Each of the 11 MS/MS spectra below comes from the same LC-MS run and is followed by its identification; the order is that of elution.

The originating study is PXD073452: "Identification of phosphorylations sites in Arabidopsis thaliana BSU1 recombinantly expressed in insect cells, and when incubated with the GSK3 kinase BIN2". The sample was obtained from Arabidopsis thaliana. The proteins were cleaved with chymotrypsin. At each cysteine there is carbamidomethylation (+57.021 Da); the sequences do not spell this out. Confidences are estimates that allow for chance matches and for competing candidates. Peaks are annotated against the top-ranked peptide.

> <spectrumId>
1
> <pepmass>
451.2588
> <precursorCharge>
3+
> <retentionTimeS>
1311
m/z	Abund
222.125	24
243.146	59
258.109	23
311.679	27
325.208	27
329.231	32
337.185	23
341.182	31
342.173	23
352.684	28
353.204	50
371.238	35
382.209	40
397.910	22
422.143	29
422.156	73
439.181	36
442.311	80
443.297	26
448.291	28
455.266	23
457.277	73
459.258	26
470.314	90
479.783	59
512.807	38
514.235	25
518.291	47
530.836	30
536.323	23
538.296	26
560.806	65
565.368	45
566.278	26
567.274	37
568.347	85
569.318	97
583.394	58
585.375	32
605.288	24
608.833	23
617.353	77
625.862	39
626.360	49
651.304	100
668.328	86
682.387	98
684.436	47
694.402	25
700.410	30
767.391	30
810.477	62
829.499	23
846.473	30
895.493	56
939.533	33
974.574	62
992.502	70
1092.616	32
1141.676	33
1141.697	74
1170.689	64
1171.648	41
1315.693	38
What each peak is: 651.304 is y5-NH3 | 569.318 is y9++ | 668.328 is y5 | 568.347 is b5-NH3 | 617.353 is y10-NH3++ | 422.156 is y3-NH3 | 457.277 is b4 | 992.502 is y8-NH3 | 560.806 is y9-NH3++ | 1170.689 is b10 | 895.493 is y7 | 626.360 is y10++ isotope | 684.436 is b6 | 625.862 is y10++ | 512.807 is b9-H2O++ | 567.274 is y4 | 439.181 is y3 | 371.238 is KNK internal | 585.375 is b5 | 767.391 is y6 | 448.291 is b8-H2O++ | 337.185 is y8+++
Peptide: TLKNKVTKEQY (firm, 99%)
Theoretical neutral mass: 1350.7507 Da
Share of listed intensity explained: 43%
Cleavages seen: 9 of 10
Precursor neutral mass: 1350.755 Da

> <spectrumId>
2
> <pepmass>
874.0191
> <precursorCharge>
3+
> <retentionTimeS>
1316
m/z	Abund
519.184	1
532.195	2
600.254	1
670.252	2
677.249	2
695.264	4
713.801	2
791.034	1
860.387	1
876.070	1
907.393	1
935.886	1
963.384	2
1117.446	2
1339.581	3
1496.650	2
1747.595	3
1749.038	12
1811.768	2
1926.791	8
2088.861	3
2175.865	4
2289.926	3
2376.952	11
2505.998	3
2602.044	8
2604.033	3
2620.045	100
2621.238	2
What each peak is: 2620.045 is p | 2376.952 is y28 | 2175.865 is y25 | 695.264 is b8 | 2088.861 is y24 | 2505.998 is y29 | 2289.926 is y27 | 963.384 is y23++ | 677.249 is b8-H2O | 1811.768 is y21 | 532.195 is b7 | 1496.650 is y18 | 860.387 is y10
Peptide: GGESGGSYGGGEEASGSGGGYGGGSGKSSHS (good, 90%)
Theoretical neutral mass: 2619.0342 Da
Share of listed intensity explained: 74%
Cleavages seen: 9 of 30
Precursor neutral mass: 2619.035 Da

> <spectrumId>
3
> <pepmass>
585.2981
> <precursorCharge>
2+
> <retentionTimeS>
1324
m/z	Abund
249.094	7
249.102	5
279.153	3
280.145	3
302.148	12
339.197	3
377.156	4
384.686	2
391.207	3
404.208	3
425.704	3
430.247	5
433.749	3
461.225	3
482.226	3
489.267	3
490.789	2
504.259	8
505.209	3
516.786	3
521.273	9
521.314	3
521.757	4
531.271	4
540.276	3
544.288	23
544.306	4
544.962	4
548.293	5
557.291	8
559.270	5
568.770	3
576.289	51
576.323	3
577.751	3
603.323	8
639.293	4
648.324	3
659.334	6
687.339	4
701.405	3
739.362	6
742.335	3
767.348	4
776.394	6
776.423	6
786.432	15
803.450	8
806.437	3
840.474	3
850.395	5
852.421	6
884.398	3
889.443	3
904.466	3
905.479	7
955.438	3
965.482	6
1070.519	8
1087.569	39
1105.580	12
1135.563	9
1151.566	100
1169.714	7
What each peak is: 576.289 is p-H2O++ | 302.148 is y2 | 521.273 is y8++ | 504.259 is b4-H2O | 965.482 is b8 | 776.423 is y6 | 430.247 is y3 | 249.102 is b2-NH3 | 559.270 is y4-H2O | 377.156 is b3-NH3 | 904.466 is y7 | 489.267 is y8-CH4SO++ | 648.324 is y5 | 840.474 is y7-CH4SO
Peptide: QHQKAM[+15.9949]KPW (firm, 99%)
Theoretical neutral mass: 1168.5811 Da
Share of listed intensity explained: 25%
Cleavages seen: 7 of 8
Precursor neutral mass: 1168.582 Da

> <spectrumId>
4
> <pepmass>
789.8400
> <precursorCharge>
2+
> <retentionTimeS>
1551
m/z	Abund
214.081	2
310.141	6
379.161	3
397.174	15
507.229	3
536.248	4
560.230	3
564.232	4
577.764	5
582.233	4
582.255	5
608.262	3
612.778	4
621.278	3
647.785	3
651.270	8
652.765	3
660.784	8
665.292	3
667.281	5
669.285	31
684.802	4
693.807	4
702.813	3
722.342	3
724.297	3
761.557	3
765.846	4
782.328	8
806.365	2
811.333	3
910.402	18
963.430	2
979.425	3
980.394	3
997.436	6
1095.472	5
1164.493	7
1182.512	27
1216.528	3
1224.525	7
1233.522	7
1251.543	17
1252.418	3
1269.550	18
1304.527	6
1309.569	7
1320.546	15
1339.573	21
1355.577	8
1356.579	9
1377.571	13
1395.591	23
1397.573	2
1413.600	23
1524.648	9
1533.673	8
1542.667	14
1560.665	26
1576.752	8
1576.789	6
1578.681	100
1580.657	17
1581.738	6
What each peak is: 1578.681 is p | 669.285 is y7 | 1182.512 is b13 | 1413.600 is b16 | 1395.591 is b16-H2O | 910.402 is b10 | 1269.550 is b14 | 1251.543 is b14-H2O | 397.174 is y4 | 1356.579 is b15 | 651.270 is y7-H2O | 310.141 is y3 | 997.436 is b11 | 667.281 is b7 | 582.255 is y6 | 693.807 is y15-H2O++ | 702.813 is y15++ | 979.425 is b11-H2O | 811.333 is b9 | 724.297 is b8 | 379.161 is y4-H2O
Peptide: SSSNGPHGSVSGQSSGF (firm, 99%)
Theoretical neutral mass: 1577.6706 Da
Share of listed intensity explained: 54%
Cleavages seen: 10 of 16
Precursor neutral mass: 1577.665 Da

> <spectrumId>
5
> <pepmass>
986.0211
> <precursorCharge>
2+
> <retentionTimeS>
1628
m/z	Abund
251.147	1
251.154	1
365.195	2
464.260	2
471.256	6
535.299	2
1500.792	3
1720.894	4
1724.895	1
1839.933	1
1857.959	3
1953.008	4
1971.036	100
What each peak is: 1971.036 is p | 471.256 is y4 | 1720.894 is y15 | 1857.959 is y16 | 1500.792 is b13 | 535.299 is b5 | 365.195 is b3 | 464.260 is b4 | 1839.933 is b16 | 251.147 is b2
Peptide: IHNVAGVCHRDLKPQNL (good, 90%)
Theoretical neutral mass: 1970.0268 Da
Share of listed intensity explained: 95%
Cleavages seen: 7 of 16
Precursor neutral mass: 1970.028 Da

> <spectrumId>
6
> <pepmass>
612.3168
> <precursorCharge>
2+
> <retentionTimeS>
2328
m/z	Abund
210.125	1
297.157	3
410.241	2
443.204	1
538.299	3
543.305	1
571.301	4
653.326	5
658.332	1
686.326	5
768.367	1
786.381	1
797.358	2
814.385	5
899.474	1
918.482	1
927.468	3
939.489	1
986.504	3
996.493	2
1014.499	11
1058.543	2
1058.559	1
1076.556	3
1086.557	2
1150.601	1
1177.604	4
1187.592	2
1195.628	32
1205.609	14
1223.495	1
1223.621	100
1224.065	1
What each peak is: 1223.621 is p | 686.326 is b6 | 653.326 is y5 | 571.301 is b5 | 1076.556 is y9 | 538.299 is y4 | 1058.543 is b9 | 543.305 is a5 | 658.332 is a6 | 939.489 is y8
Peptide: FHKASDKPFF (good, 90%)
Theoretical neutral mass: 1222.6135 Da
Share of listed intensity explained: 57%
Cleavages seen: 5 of 9
Precursor neutral mass: 1222.619 Da

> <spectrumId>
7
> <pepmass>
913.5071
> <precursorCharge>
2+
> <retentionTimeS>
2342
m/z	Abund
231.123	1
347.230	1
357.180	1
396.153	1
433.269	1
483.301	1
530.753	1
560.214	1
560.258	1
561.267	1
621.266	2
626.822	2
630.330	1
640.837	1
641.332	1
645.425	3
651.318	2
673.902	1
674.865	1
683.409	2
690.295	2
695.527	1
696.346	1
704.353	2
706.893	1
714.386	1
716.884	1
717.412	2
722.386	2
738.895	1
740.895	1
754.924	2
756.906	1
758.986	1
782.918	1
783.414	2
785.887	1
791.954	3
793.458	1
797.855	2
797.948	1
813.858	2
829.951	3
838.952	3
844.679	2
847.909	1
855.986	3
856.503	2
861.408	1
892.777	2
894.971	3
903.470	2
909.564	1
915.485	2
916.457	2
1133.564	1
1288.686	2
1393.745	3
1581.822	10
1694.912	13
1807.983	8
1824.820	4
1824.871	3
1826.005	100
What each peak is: 1826.005 is p | 1694.912 is b15 | 1581.822 is b14 | 1393.745 is b12 | 855.986 is y15++ | 838.952 is b15-H2O++ | 791.954 is y14++ | 645.425 is y6 | 433.269 is y4 | 640.837 is b11++ | 740.895 is b13++
Peptide: DQSTQDLHKKVISTLL (firm, 99%)
Theoretical neutral mass: 1824.9945 Da
Share of listed intensity explained: 60%
Cleavages seen: 8 of 15
Precursor neutral mass: 1825.000 Da

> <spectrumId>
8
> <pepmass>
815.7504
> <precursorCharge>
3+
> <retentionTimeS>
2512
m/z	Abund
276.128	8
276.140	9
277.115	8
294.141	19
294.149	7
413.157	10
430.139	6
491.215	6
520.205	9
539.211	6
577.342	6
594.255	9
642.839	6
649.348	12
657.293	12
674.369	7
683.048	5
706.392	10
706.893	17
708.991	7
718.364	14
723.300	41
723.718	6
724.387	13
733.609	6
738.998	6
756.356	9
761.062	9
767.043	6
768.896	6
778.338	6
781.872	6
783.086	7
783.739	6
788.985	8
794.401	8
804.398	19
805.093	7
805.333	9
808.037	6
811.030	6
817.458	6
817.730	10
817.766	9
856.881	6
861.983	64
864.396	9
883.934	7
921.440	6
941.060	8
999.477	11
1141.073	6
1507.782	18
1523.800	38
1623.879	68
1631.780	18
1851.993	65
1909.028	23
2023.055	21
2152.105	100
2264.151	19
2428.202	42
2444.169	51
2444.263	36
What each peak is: 2152.105 is b20 | 1623.879 is b15 | 1851.993 is b17 | 861.983 is b16++ | 723.300 is y6 | 1909.028 is b18 | 2023.055 is b19 | 294.141 is y2 | 1507.782 is b14-NH3 | 649.348 is b12++ | 594.255 is y5 | 805.333 is y7-NH3 | 520.205 is y4-NH3 | 277.115 is y2-NH3 | 921.440 is y8
Peptide: KSGIQVRLGEDNINVVEGNEQF (good, 90%)
Theoretical neutral mass: 2444.2296 Da
Share of listed intensity explained: 46%
Cleavages seen: 8 of 21
Precursor neutral mass: 2444.229 Da

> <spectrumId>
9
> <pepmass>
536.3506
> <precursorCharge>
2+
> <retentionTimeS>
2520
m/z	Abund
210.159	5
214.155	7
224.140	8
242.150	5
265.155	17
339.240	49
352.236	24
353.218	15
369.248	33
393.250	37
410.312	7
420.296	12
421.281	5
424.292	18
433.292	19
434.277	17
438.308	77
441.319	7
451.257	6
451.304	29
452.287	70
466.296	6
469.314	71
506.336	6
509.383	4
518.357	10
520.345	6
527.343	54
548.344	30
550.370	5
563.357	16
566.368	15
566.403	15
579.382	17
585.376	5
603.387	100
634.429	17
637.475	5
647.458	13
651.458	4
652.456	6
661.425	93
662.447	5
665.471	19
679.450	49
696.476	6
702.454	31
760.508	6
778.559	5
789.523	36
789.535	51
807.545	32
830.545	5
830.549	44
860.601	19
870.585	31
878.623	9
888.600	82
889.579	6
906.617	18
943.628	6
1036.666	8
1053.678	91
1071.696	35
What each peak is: 603.387 is y5 | 888.600 is b8-H2O | 438.308 is LKVP internal | 469.314 is b4 | 452.287 is b4-NH3 | 527.343 is p-H2O++ | 789.535 is b7-H2O | 679.450 is b6 | 339.240 is PIK internal | 830.549 is y7 | 393.250 is y3 | 1071.696 is p | 807.545 is b7 | 702.454 is y6 | 451.304 is b4-H2O | 352.236 is b3-H2O | 906.617 is b8 | 265.155 is y2 | 566.368 is b5 | 353.218 is b3-NH3 | 878.623 is a8 | 224.140 is b2-H2O | 214.155 is a2 | 441.319 is a4 | 943.628 is y8 | 506.336 is y4 | 242.150 is b2 | 651.458 is a6
Peptide: QLKVPIKVF (firm, 99%)
Theoretical neutral mass: 1070.6852 Da
Share of listed intensity explained: 61%
Cleavages seen: 8 of 8
Precursor neutral mass: 1070.687 Da

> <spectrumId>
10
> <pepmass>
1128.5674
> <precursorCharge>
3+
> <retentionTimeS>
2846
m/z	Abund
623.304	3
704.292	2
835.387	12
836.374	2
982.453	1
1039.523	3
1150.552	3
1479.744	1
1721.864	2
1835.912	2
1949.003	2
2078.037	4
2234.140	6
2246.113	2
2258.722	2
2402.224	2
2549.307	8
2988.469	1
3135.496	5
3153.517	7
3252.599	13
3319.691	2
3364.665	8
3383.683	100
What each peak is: 3383.683 is p | 3252.599 is b30 | 835.387 is y8 | 2549.307 is b23 | 3153.517 is b29 | 2234.140 is b20 | 3135.496 is b29-H2O | 2078.037 is b19 | 1150.552 is y11 | 1039.523 is b19++ | 623.304 is y6 | 1721.864 is b16 | 2402.224 is b22 | 1949.003 is b18 | 1835.912 is b17 | 1479.744 is b14 | 982.453 is y9 | 2988.469 is b28-H2O
Peptide: CVHGGIGRAVTIEEIENIERPAFPDTGSM[+15.9949]VL (good, 90%)
Theoretical neutral mass: 3382.6650 Da
Share of listed intensity explained: 90%
Cleavages seen: 11 of 30
Precursor neutral mass: 3382.680 Da

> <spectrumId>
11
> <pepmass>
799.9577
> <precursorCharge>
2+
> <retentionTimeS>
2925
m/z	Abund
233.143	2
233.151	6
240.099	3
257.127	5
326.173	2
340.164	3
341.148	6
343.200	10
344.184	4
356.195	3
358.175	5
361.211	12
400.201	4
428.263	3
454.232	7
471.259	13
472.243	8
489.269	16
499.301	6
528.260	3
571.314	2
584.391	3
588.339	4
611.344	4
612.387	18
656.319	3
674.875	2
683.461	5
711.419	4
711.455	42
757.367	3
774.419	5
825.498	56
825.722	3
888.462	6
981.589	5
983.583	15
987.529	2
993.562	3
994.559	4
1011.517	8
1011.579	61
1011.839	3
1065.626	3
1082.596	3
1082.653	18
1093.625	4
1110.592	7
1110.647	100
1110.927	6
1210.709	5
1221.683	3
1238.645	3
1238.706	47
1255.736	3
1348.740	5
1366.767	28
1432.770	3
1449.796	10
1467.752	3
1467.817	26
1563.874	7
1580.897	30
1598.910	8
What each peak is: 1110.647 is b10 | 1011.579 is b9 | 825.498 is b8 | 1238.706 is b11 | 711.455 is b7 | 1366.767 is b12 | 1467.817 is b13 | 612.387 is b6 | 1082.653 is a10 | 489.269 is y4 | 983.583 is a9 | 471.259 is y4-H2O | 361.211 is y3 | 343.200 is y3-H2O | 1449.796 is b13-H2O | 472.243 is y4-NH3 | 1598.910 is p | 233.151 is y2 | 888.462 is y7 | 499.301 is b5 | 358.175 is QQT internal | 683.461 is a7 | 257.127 is QQ internal | 774.419 is y6 | 1210.709 is a11 | 588.339 is y5 | 1093.625 is b10-NH3 | 994.559 is b9-NH3 | 344.184 is y3-NH3 | 611.344 is b11-NH3++ | 400.201 is VNW internal | 584.391 is a6 | 993.562 is b9-H2O | 356.195 is VQQ internal | 428.263 is b4 | 1221.683 is b11-NH3 | 340.164 is QQT-H2O internal | 1082.596 is y9-H2O | 528.260 is NWVQ internal | 674.875 is b12-H2O++ | 571.314 is y5-NH3 | 987.529 is y8
Peptide: ARVTALVNWVQQTL (firm, 99%)
Theoretical neutral mass: 1597.8940 Da
Share of listed intensity explained: 83%
Cleavages seen: 10 of 13
Precursor neutral mass: 1597.901 Da